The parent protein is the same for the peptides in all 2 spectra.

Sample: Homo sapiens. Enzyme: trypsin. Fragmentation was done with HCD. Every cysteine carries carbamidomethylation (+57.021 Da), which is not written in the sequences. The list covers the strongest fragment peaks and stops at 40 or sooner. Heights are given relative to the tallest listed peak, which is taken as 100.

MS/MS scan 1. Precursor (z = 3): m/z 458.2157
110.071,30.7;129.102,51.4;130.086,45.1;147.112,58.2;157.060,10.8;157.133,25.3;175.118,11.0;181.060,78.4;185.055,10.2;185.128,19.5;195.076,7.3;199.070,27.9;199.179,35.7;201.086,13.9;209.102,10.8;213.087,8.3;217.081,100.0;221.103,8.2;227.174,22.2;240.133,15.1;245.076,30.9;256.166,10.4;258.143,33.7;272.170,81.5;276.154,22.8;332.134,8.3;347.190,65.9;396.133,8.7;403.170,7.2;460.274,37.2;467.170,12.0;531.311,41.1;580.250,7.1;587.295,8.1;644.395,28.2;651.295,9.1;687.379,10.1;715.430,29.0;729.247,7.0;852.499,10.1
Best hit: DEEM[+15.9949]HALAIAEK (99%)
Assigned peaks:
217.08: a2
347.19: y3
147.11: y1
129.10: y1-H2O
130.09: y1-NH3
531.31: y5
460.27: y4
258.14: y2-H2O
245.08: b2
110.07: H immonium
715.43: y7
644.40: y6
157.13: int(AL-CO)
276.15: y2
185.13: int(AL)
201.09: int(AE)
209.10: int(HA)
256.17: int(ALA)
729.25: b6

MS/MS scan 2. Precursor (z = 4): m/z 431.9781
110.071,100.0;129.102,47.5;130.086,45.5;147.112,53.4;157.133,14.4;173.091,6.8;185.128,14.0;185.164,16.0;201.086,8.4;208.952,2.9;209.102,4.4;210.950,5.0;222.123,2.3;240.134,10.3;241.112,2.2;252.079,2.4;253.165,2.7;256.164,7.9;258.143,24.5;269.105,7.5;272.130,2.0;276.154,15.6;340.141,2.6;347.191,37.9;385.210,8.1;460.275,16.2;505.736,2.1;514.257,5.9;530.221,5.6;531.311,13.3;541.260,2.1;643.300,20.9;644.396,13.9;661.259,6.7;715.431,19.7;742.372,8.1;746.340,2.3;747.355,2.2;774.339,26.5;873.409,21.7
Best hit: VLRDEEMHALAIAEK (99%)
Assigned peaks:
110.07: H immonium
147.11: y1
129.10: y1-H2O
130.09: y1-NH3
347.19: y3
258.14: y2-H2O
873.41: b7
715.43: y7
460.28: y4
185.16: a2
276.15: y2
157.13: int(AL-CO)
185.13: int(AL)
644.40: y6
531.31: y5
201.09: int(AE)
742.37: b6
256.16: int(ALA)
269.11: int(MH)
173.09: int(AE-CO)
514.26: int(LRDE)
530.22: int(RDEE)
209.10: int(HA)
340.14: int(MHA)
241.11: int(MH-CO)
505.74: b8^2+
541.26: b9^2+

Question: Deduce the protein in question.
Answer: Coiled-coil domain-containing protein 146 (CCDC146, Q8IYE0).

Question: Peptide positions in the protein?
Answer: VLRDEEMHALAIAEK (872-886), DEEMHALAIAEK (875-886).

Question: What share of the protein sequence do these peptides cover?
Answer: The covered part amounts to 15 of 955 residues (2%).